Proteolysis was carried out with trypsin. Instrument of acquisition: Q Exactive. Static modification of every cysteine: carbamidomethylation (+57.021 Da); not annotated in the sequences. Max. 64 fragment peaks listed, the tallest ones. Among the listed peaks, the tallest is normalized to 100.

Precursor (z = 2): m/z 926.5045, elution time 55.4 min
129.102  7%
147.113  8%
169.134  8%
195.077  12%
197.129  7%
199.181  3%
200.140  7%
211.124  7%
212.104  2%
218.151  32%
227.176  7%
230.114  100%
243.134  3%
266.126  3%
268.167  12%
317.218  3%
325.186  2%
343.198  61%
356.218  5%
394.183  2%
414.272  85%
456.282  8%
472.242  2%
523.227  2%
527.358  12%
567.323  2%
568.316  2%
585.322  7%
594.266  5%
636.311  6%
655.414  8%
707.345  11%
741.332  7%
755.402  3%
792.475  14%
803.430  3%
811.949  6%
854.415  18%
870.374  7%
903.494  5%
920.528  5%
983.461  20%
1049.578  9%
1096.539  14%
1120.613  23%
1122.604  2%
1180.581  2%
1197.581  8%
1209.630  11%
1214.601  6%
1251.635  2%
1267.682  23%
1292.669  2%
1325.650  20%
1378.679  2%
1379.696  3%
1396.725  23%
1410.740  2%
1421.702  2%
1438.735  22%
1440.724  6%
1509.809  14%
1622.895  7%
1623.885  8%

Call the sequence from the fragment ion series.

Charge 2+ and m/z 926.5045 put the neutral mass of the precursor at 1850.994 Da.

y series from the C-terminal end, starting value H2O + H+ (19.018):
y1 147.113: +128.095 = K
y2 218.151: +71.038 = A
y3 317.218: +99.067 = V
y4 414.272: +97.054 = P
y5 527.358: +113.086 = L/I
y6 655.414: +128.056 = Q
y7 792.475: +137.061 = H
y8 920.528: +128.053 = Q
y9 1049.578: +129.050 = E
y10 1120.613: +71.035 = A
y11 1267.682: +147.069 = F
y12 1396.725: +129.043 = E
y13 1509.809: +113.084 = L/I
y14 1622.895: +113.086 = L/I
The whole peptide (MH+) lies 229.11 above the last y ion, matching a gap that may be Q + T (this step gives no order)

b fragments, read from the N-terminus, starting with one proton (1.007):
b2 230.114: +229.107 = a gap that may be Q + T (this step gives no order)
b3 343.198: +113.084 = L/I
b4 456.282: +113.084 = L/I
b5 585.322: +129.040 = E
b7 803.430: +218.108 = a gap that may be A + F (this step gives no order)
b? 1325.650: +522.220 = a gap, not read here
b? 1438.735: +113.085 = L/I

Result: <gap 229.107>LLEFAEQHQLPVAK, incomplete where a mass is shown. I and L are not distinguished.

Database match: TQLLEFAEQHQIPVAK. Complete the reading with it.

TQ accounts for the 229.107 gap (calc. 229.106).
Peptide mass: 1850.989 Da (calculated).

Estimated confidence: high
Marked peaks: 147.11 = y1 +K, 218.15 = y2 +A, 317.22 = y3 +V, 414.27 = y4 +P, 527.36 = y5 +I, 655.41 = y6 +Q, 792.48 = y7 +H, 920.53 = y8 +Q, 1049.58 = y9 +E, 1120.61 = y10 +A, 1267.68 = y11 +F, 1396.73 = y12 +E, 1509.81 = y13 +L, 755.40 = y13++, 1622.90 = y14 +L, 811.95 = y14++, 230.11 = b2 +TQ, 343.20 = b3 +L, 456.28 = b4 +L, 585.32 = b5 +E, 803.43 = b7 +FA, 1325.65 = b11, 1438.74 = b12 +I, 129.10 = y1-H2O, 200.14 = y2-H2O, 1379.70 = y12-NH3, 212.10 = b2-H2O, 325.19 = b3-H2O, 1421.70 = b12-NH3, 1410.74 = a12, 169.13 = PV-CO internal, 197.13 = PV internal, 199.18 = LL-CO internal, 227.18 = LL internal, 243.13 = LE internal, 266.13 = QH internal, 268.17 = PVA internal, 356.22 = LLE internal, 394.18 = QHQ internal, 523.23 = EQHQ internal, 1623.89 = y14 13C